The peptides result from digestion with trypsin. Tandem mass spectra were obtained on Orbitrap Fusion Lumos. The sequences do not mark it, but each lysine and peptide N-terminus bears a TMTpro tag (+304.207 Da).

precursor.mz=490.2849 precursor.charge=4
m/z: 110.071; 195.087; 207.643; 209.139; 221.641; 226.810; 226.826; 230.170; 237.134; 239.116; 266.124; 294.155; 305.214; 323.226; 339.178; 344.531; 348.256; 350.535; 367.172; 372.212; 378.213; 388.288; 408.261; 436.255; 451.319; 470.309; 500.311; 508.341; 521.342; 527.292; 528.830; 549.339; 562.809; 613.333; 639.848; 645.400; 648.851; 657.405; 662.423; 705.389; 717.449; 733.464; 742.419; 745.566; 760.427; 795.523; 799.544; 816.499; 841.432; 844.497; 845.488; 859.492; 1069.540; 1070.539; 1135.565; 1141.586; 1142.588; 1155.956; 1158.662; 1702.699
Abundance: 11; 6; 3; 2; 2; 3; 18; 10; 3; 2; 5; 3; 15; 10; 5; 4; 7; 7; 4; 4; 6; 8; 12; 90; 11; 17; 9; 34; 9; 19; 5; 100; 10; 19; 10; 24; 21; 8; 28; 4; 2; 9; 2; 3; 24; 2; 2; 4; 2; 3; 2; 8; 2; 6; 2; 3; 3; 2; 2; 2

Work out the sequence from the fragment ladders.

Precursor record: m/z 490.2849 | charge 4+ | neutral mass 1957.110 Da.

y ions: C-terminus first, starting mass water plus a proton (19.018):
y1 451.319: +432.301 = K(+304.21)
y2 508.341: +57.022 = G
y3 645.400: +137.059 = H
y4 760.427: +115.027 = D
y5 859.492: +99.065 = V
Mass difference, last y ion to MH+: 1098.63 = a gap of unknown composition

Here is the b series, read from the N-terminus and starting from a proton (1.007):
b1 436.255: +435.248 = M with the terminal +304.21
b2 549.339: +113.084 = L/I
b3 662.423: +113.084 = L/I
b4 733.464: +71.041 = A

Between the cleavages of b 733.464 and y 859.492, by the precursor mass: 366.17 = a gap of unknown composition

Putting the steps together: MLLA[366.17]VDHGK. This is not a full sequence. Leu and Ile weigh the same, so both are written L.

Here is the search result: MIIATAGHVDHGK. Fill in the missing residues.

TAGH weighs 366.165, for the gap of 366.17.
Total: 1957.106 Da calculated, 1957.110 Da from the precursor.

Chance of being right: 0.99
Fragment assignments: 110.071 = immonium H; 195.087 = int GH; 209.139 = int HV-CO; 237.134 = int HV; 266.124 = int AGH; 294.155 = int GHV; 305.214 = cleaved tag; 367.172 = int TAGH; 408.261 = a1; 436.255 = b1; 451.319 = y1; 508.341 = y2; 521.342 = a2; 527.292 = y7^2+; 549.339 = b2; 562.809 = y8^2+; 613.333 = y9^2+; 639.848 = y10-H2O^2+; 645.400 = y3; 648.851 = y10^2+; 662.423 = b3; 705.389 = y11^2+; 733.464 = b4; 742.419 = y4-H2O; 760.427 = y4; 816.499 = b5-H2O; 859.492 = y5